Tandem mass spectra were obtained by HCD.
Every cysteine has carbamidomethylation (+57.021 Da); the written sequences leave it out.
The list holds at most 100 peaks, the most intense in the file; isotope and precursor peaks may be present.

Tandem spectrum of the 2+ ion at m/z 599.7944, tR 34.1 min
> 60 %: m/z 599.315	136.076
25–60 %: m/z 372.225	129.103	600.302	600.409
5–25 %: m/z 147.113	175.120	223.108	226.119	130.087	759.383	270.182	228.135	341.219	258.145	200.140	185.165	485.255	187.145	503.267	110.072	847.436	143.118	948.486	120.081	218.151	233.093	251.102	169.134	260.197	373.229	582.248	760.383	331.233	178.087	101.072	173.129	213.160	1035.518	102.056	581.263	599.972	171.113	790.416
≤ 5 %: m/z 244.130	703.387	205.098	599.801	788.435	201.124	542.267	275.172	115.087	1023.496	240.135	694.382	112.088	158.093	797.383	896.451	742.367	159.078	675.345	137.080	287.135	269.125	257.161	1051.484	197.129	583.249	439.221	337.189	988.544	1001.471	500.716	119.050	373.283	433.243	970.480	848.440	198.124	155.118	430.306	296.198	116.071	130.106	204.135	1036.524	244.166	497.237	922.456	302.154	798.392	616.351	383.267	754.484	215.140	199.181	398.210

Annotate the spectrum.
y_1 +K: 147.113
y_2 +Q: 275.172
y_3 +P: 372.225
y_4 +M: 503.267
y_5 +L: 616.351
y_6 +S: 703.387
y_7 +S: 790.416
y_8 +G: 847.436
y_9 +T: 948.486
y_10 +S: 1035.518
b_2 +YS: 251.102
y_1-H2O: 129.103
y_1-NH3: 130.087
y_2-H2O: 257.161
y_2-NH3: 258.145
y_4-H2O: 485.255
b_2-H2O: 233.093
a_2: 223.108
imm(Q): 101.072
imm(Y): 136.076
y_1-H2O+i: 130.106
imm(Y)+i: 137.080
y_3+i: 373.229
y_8+i: 848.440
y_10+i: 1036.524

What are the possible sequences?
YSTGSSLMPQK
Confidence: very high, 99%

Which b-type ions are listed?
b2.

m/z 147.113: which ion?
You are looking at y_1 at m/z 147.113, which corresponds to the last residue (K), charge 1+.

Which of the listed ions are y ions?
y1, y2, y3, y4, y5, y6, y7, y8, y9 and y10.

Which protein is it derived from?
Argininosuccinate lyase (ASL, P04424), residues 277 to 287.